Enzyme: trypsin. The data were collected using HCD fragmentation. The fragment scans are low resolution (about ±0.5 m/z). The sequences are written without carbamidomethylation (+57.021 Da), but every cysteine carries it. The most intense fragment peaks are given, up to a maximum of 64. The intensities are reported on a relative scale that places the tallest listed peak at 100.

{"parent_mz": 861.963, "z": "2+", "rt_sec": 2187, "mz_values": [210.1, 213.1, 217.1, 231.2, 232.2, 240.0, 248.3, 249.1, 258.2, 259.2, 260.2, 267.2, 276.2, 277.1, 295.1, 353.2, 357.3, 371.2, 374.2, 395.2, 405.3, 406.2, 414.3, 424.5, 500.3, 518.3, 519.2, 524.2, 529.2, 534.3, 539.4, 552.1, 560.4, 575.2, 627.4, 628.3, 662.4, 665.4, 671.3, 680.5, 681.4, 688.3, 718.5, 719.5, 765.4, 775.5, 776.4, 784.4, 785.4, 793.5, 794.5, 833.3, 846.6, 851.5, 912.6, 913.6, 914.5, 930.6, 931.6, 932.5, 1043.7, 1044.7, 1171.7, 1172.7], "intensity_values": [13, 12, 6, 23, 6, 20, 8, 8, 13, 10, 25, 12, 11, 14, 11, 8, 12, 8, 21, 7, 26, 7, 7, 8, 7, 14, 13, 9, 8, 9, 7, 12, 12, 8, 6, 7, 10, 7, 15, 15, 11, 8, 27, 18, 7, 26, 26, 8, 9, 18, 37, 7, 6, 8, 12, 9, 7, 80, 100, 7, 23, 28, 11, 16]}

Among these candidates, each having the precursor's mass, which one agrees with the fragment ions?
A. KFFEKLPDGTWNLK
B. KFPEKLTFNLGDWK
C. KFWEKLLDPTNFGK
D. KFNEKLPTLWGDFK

A, namely KFFEKLPDGTWNLK.

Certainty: 99%
Ion assignments: 930.6 = y8; 1044.7 = b9-H2O; 718.5 = y6; 776.4 = b6-NH3; 405.3 = b3-H2O; 775.5 = b6-H2O; 260.2 = y2; 1043.7 = y9; 374.2 = y3; 793.5 = b6; 680.5 = b5; 258.2 = b2-H2O; 560.4 = y4; 912.6 = y8-H2O; 357.3 = y3-NH3; 276.2 = b2; 1171.7 = y10; 662.4 = b5-H2O; 913.6 = y8-H2O M+1; 534.3 = b4-H2O; 248.3 = a2; 765.4 = a6; 833.3 = y7; 395.2 = a3